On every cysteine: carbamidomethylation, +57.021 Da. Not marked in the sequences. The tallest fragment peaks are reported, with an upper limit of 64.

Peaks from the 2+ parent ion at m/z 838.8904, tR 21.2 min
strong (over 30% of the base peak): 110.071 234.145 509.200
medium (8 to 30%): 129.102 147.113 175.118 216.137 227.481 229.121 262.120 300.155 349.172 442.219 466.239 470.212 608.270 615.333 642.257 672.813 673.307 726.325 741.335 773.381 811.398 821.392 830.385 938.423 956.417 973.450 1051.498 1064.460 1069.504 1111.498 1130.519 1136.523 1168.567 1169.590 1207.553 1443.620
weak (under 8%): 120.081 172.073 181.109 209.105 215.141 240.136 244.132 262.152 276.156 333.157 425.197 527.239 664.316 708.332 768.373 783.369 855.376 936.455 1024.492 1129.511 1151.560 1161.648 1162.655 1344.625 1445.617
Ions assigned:
mz,ion
147.113,y1
234.145,y2
349.172,y3
509.200,y4
608.270,y5
936.455,y8
1207.553,y11
1344.625,y12
672.813,y12 2+
708.332,y13 2+
262.120,b2
333.157,b3
470.212,b4
527.239,b5
642.257,b6
741.335,b7
855.376,b8
956.417,b9
1069.504,b10
1168.567,b11
1443.620,b13
129.102,y1-H2O
216.137,y2-H2O
938.423,b9-H2O
1051.498,b10-H2O
1151.560,b11-NH3
442.219,a4
830.385,precursor-NH3 2+
110.071,imm. H
120.081,imm. F
Peptide matches:
1) FNAHGDVNTIVCN[Deamidated]SK 99%
PTMs: deamidation on N13 | Elemental formula: C70H109N21O25S | Calculated monoisotopic mass: 1675.7624 Da | Precursor error: +2.3 ppm | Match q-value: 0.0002 | Order not shown by the fragments: F1-N2

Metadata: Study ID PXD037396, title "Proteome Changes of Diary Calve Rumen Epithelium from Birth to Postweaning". Sampled organism(s): Bos taurus. Conditions of this sample: strain: Holstein; material: rumen epithelium. enzyme=trypsin. The mass spectrometer used was Q Exactive HF, with HCD as the fragmentation method.